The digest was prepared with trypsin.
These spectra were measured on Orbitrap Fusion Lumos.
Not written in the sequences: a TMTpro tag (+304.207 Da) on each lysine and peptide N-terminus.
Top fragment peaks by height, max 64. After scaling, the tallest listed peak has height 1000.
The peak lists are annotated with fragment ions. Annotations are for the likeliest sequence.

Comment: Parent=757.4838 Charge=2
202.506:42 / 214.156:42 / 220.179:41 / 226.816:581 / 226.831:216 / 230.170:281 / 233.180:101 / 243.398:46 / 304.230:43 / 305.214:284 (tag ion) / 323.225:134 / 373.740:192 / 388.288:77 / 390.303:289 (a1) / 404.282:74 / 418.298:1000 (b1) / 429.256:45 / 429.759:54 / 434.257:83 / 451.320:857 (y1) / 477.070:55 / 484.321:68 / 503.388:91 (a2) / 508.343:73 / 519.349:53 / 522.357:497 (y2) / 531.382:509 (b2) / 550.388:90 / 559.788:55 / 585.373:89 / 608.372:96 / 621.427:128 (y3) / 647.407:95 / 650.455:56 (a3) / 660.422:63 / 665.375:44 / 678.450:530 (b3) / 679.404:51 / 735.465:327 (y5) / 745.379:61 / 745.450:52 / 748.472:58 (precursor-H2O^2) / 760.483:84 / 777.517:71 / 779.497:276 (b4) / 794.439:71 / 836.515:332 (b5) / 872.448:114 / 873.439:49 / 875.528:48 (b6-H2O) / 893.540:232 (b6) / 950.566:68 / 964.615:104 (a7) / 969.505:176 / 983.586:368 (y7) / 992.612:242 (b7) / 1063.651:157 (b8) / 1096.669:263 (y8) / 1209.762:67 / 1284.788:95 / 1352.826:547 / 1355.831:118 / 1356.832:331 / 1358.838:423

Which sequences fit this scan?
  LIFTGGVAK - 99%